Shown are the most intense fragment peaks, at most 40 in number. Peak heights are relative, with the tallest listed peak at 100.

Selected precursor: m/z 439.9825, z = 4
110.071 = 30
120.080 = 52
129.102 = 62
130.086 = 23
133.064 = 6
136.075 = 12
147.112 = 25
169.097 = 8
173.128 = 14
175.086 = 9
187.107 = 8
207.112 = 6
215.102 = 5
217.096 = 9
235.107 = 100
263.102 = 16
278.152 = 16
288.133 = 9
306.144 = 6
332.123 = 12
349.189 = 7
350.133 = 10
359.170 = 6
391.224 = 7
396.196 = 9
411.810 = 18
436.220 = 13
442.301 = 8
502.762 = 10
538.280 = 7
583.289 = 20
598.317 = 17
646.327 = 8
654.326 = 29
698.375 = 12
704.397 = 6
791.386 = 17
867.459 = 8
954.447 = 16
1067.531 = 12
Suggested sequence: VDFSLKLYHAFSAMK, almost certain, 99%
Modified residues: none
Chemical formula: C83H125N19O21S
Calculated monoisotopic mass: 1755.9018 Da
Mass error: -0.5 ppm
Matched intensity: 84%
Cleavages seen: 12 of 14
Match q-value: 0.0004
Species: Homo sapiens
Precursor neutral mass: 1755.901 Da
Order taken from the database: V1-D2, S4-L5
Assignments: 147.112: y1+, 278.152: y2+, 349.189: y3+, 436.220: y4+, 583.289: y5+, 654.326: y6+, 791.386: y7+, 396.196: y7++, 954.447: y8+, 1067.531: y9+, 598.317: y10++, 698.375: y12++, 215.102: b2+, 129.102: y1-H2O+, 130.086: y1-NH3+, 187.107: a2+, 207.112: internal FS-CO, 217.096: internal FS-H2O, 235.107: internal FS, 263.102: internal DF, 288.133: internal AFS-H2O, 306.144: internal AFS, 332.123: internal DFS-H2O, 350.133: internal DFS, 442.301: internal SLKL, 110.071: imm. H, 120.080: imm. F, 136.075: imm. Y

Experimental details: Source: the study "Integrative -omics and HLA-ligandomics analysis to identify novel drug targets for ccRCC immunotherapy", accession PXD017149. Organism: Homo sapiens. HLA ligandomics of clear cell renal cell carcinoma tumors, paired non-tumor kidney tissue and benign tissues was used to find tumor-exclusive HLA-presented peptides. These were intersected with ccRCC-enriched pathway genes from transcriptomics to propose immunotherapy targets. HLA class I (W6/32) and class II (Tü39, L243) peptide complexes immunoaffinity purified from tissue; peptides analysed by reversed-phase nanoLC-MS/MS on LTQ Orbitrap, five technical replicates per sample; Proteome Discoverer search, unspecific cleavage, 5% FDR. The sample: material: tumor tissue; clinical group: clear cell renal cell carcinoma; extract: HLA class II peptides (Tü39 and L243 immunoprecipitation). The peptides under study were measured in the absence of a protease digestion step. Instrument used: LTQ Orbitrap. Fragmentation used: HCD.